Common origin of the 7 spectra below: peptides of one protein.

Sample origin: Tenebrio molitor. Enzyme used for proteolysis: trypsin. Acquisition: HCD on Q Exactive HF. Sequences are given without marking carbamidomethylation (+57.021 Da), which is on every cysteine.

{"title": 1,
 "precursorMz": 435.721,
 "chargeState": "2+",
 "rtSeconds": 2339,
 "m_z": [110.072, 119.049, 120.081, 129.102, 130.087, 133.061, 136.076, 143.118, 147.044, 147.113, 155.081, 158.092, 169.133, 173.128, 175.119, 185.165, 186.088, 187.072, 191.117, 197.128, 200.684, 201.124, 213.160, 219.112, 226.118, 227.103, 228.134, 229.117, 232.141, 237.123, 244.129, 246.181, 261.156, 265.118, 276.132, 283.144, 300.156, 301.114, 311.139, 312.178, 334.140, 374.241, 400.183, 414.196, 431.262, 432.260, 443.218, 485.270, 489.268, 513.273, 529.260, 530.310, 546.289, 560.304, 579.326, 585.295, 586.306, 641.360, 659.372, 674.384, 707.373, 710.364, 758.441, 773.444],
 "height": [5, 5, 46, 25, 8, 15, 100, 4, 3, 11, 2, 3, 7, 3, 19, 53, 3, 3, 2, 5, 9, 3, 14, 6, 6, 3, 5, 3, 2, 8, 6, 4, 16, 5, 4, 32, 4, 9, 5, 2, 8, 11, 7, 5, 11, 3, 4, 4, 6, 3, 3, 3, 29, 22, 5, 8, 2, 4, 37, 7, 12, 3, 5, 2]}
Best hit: YFADLNK
Conf.: 0.99
What each peak is: 147.113 is y1 +K | 261.156 is y2 +N | 374.241 is y3 +L | 489.268 is y4 +D | 560.304 is y5 +A | 707.373 is y6 +F | 311.139 is b2 +YF | 129.102 is y1-H2O | 130.087 is y1-NH3 | 244.129 is y2-NH3 | 283.144 is a2 | 187.072 is int AD | 191.117 is int FA-CO | 201.124 is int DL-CO | 219.112 is int FA | 228.134 is int LN | 229.117 is int DL | 300.156 is int ADL | 334.140 is int FAD | 414.196 is int ADLN | 120.081 is F immonium | 136.076 is Y immonium

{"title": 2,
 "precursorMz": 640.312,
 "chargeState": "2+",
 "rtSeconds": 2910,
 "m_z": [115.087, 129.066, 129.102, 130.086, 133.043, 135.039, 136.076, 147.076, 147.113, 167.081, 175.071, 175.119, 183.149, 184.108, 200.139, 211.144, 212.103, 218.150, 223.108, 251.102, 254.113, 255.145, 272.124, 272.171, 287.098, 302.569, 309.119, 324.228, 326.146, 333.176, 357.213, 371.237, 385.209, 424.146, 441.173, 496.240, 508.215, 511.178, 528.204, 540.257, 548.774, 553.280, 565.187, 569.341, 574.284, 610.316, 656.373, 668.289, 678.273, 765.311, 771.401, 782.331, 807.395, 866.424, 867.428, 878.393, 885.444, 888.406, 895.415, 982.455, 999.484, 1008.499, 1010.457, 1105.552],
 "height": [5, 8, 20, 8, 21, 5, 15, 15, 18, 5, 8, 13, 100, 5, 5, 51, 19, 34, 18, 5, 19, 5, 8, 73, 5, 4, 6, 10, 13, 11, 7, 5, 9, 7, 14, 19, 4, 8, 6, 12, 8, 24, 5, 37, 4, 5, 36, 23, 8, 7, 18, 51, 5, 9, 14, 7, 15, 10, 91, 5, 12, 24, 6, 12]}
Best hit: SSPILNGDYDAK
Conf.: 0.99
What each peak is: 147.113 is y1 +K | 218.150 is y2 +A | 333.176 is y3 +D | 496.240 is y4 +Y | 668.289 is y6 +GD | 782.331 is y7 +N | 895.415 is y8 +L | 1008.499 is y9 +I | 1105.552 is y10 +P | 553.280 is y10^2+ | 175.071 is b2 +SS | 272.124 is b3 +P | 385.209 is b4 +I | 129.102 is y1-H2O | 130.086 is y1-NH3 | 200.139 is y2-H2O | 765.311 is y7-NH3 | 878.393 is y8-NH3 | 254.113 is b3-H2O | 147.076 is a2 | 357.213 is a4 | 287.098 is int NGD | 324.228 is int PIL | 610.316 is int PILNGD | 136.076 is Y immonium

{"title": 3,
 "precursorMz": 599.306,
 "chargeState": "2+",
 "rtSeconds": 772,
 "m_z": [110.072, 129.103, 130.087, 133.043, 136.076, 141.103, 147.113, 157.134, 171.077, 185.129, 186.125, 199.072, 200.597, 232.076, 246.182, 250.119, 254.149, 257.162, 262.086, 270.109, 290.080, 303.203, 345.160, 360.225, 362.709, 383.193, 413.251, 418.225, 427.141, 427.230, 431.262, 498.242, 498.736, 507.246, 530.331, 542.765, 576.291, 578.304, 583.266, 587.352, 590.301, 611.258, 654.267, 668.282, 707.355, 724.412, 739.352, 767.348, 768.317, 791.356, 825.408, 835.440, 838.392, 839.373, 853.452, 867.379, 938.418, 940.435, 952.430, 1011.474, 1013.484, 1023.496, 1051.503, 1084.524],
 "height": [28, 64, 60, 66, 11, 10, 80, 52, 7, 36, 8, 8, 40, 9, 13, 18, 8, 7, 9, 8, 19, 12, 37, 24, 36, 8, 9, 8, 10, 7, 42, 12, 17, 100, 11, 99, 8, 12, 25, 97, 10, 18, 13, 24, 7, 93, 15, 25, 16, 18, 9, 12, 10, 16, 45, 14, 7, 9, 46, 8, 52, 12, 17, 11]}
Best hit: LACEHGVAGGVK
Conf.: 0.99
What each peak is: 147.113 is y1 +K | 246.182 is y2 +V | 303.203 is y3 +G | 360.225 is y4 +G | 431.262 is y5 +A | 530.331 is y6 +V | 587.352 is y7 +G | 724.412 is y8 +H | 362.709 is y8^2+ | 853.452 is y9 +E | 427.230 is y9^2+ | 1013.484 is y10 +C | 507.246 is y10^2+ | 1084.524 is y11 +A | 542.765 is y11^2+ | 185.129 is b2 +LA | 345.160 is b3 +C | 611.258 is b5 +EH | 668.282 is b6 +G | 767.348 is b7 +V | 838.392 is b8 +A | 952.430 is b10 +GG | 1051.503 is b11 +V | 129.103 is y1-H2O | 130.087 is y1-NH3 | 835.440 is y9-H2O | 418.225 is y9-H2O^2+ | 498.242 is y10-H2O^2+ | 498.736 is y10-NH3^2+ | 157.134 is a2 | 583.266 is a5 | 739.352 is a7 | 590.301 is precursor-H2O^2+ | 232.076 is int AC | 262.086 is int CE-CO | 290.080 is int CE | 427.141 is int CEH | 110.072 is H immonium | 133.043 is C(cam) immonium

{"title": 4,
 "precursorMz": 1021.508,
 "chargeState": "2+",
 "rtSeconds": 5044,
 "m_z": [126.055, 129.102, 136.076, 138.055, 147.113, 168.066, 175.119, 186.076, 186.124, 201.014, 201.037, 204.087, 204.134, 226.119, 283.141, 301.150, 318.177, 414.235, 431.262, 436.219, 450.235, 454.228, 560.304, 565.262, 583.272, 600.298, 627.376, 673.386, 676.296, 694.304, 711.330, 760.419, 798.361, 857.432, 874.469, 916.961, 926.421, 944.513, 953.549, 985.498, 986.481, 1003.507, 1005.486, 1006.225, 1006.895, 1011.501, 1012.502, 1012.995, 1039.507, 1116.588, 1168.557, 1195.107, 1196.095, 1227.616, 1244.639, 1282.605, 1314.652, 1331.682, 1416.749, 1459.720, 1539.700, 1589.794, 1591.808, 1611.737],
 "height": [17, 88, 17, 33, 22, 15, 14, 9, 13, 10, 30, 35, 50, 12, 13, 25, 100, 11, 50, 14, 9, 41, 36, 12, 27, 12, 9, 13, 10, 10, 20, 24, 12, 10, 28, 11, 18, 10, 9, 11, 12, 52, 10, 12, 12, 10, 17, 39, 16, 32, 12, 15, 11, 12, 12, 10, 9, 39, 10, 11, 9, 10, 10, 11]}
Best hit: (pyro)-QVKDEQSQIENSLEINGK
Conf.: 0.99
What each peak is: 147.113 is y1 +K | 204.134 is y2 +G | 318.177 is y3 +N | 431.262 is y4 +I | 560.304 is y5 +E | 673.386 is y6 +L | 760.419 is y7 +S | 874.469 is y8 +N | 1003.507 is y9 +E | 1116.588 is y10 +I | 1244.639 is y11 +Q | 1331.682 is y12 +S | 454.228 is b4 | 583.272 is b5 +E | 711.330 is b6 +Q | 798.361 is b7 +S | 926.421 is b8 +Q | 1039.507 is b9 +I | 1168.557 is b10 +E | 1611.737 is b14 | 129.102 is y1-H2O | 186.124 is y2-H2O | 301.150 is y3-NH3 | 414.235 is y4-NH3 | 857.432 is y8-NH3 | 985.498 is y9-H2O | 986.481 is y9-NH3 | 1227.616 is y11-NH3 | 1314.652 is y12-NH3 | 436.219 is b4-H2O | 565.262 is b5-H2O | 694.304 is b6-NH3 | 1012.502 is precursor-H2O^2+ | 1012.995 is precursor-NH3^2+

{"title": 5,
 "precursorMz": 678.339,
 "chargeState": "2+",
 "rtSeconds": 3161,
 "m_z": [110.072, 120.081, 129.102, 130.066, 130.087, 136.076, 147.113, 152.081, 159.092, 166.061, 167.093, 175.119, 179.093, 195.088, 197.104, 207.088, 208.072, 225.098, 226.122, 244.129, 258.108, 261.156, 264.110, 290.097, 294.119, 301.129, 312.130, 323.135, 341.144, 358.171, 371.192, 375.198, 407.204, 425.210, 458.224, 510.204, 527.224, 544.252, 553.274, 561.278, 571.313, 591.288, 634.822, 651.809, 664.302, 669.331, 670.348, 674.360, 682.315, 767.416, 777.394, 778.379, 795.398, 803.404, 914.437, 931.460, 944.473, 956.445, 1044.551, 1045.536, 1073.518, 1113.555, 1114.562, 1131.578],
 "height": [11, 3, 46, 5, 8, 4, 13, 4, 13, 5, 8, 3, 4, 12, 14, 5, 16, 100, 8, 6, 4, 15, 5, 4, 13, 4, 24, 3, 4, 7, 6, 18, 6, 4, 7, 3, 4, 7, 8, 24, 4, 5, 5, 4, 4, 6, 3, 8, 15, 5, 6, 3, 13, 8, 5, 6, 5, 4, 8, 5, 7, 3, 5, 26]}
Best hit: SHSLQEIWNNK
Conf.: 0.99
What each peak is: 147.113 is y1 +K | 261.156 is y2 +N | 375.198 is y3 +N | 561.278 is y4 +W | 674.360 is y5 +I | 803.404 is y6 +E | 931.460 is y7 +Q | 1044.551 is y8 +L | 1131.578 is y9 +S | 634.822 is y10^2+ +H | 225.098 is b2 +SH | 312.130 is b3 +S | 425.210 is b4 +L | 553.274 is b5 +Q | 682.315 is b6 +E | 795.398 is b7 +I | 129.102 is y1-H2O | 130.087 is y1-NH3 | 244.129 is y2-NH3 | 358.171 is y3-NH3 | 544.252 is y4-NH3 | 914.437 is y7-NH3 | 207.088 is b2-H2O | 294.119 is b3-H2O | 407.204 is b4-H2O | 664.302 is b6-H2O | 777.394 is b7-H2O | 778.379 is b7-NH3 | 197.104 is a2 | 669.331 is precursor-H2O^2+ | 258.108 is int QE | 301.129 is int WN | 371.192 is int LQE | 458.224 is int SLQE | 110.072 is H immonium | 159.092 is W immonium

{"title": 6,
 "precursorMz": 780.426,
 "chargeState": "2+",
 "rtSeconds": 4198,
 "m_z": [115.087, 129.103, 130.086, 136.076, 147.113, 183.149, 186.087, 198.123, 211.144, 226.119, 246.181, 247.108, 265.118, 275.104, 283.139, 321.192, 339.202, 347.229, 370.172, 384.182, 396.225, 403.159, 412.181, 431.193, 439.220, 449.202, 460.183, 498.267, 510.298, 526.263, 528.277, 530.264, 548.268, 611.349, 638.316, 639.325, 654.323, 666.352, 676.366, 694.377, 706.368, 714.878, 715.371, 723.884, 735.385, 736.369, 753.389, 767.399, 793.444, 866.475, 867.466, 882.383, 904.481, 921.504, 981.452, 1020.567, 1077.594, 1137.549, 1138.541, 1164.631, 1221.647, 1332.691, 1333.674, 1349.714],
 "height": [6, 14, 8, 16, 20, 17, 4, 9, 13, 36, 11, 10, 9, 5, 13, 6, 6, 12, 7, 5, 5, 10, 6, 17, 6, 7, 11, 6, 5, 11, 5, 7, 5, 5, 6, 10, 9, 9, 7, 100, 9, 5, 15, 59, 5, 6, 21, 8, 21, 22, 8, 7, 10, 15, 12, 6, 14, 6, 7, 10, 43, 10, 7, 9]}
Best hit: IPQGSGVQVPSYTVK
Conf.: 0.99
What each peak is: 147.113 is y1 +K | 246.181 is y2 +V | 347.229 is y3 +T | 510.298 is y4 +Y | 694.377 is y6 +PS | 793.444 is y7 +V | 921.504 is y8 +Q | 1020.567 is y9 +V | 1077.594 is y10 +G | 1164.631 is y11 +S | 1221.647 is y12 +G | 1349.714 is y13 +Q | 723.884 is y14^2+ +P | 211.144 is b2 +IP | 339.202 is b3 +Q | 396.225 is b4 +G | 767.399 is b8 | 866.475 is b9 +V | 129.103 is y1-H2O | 130.086 is y1-NH3 | 676.366 is y6-H2O | 904.481 is y8-NH3 | 1332.691 is y13-NH3 | 666.352 is y13-H2O^2+ | 714.878 is y14-H2O^2+ | 715.371 is y14-NH3^2+ | 321.192 is b3-H2O | 183.149 is a2 | 186.087 is int QG | 198.123 is int PQ-CO | 226.119 is int PQ | 247.108 is int YT-H2O | 265.118 is int YT | 283.139 is int PQG | 370.172 is int PQGS | 449.202 is int PSYT | 526.263 is int PQGSGV | 548.268 is int PSYTV | 136.076 is Y immonium
Probable second peptide in the scan: EYQGVVDEAQYEK (2+), giving 439.220 is y3 | 638.316 is y5 | 882.383 is y7 | 981.452 is y8 | 1137.549 is y10

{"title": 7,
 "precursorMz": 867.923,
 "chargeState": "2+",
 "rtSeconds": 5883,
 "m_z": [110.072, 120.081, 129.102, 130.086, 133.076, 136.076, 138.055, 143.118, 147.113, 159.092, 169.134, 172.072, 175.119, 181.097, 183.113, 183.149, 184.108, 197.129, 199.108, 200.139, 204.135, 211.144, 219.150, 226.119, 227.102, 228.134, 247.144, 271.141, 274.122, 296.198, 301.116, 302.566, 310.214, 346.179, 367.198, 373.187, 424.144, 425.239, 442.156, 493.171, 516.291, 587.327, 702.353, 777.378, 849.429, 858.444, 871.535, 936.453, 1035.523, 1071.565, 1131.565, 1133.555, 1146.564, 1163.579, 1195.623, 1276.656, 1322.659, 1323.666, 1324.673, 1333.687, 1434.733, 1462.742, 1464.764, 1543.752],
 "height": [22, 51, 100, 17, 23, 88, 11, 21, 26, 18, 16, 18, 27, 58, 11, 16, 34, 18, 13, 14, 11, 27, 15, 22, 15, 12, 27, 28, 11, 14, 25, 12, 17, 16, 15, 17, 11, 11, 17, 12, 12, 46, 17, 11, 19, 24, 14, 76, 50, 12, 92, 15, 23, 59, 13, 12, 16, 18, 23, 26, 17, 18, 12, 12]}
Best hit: NGETGIQVSFDAGLGNR
Conf.: 0.99
What each peak is: 175.119 is y1 +R | 516.291 is y5 | 587.327 is y6 +A | 702.353 is y7 +D | 849.429 is y8 +F | 936.453 is y9 +S | 1035.523 is y10 +V | 1163.579 is y11 +Q | 1276.656 is y12 +I | 1333.687 is y13 +G | 1434.733 is y14 +T | 172.072 is b2 +NG | 301.116 is b3 +E | 1146.564 is y11-NH3 | 442.156 is b5-NH3 | 228.134 is int GLG | 120.081 is F immonium

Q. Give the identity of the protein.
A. Apolipophorin (GEV33_014302, A0A8J6LD42).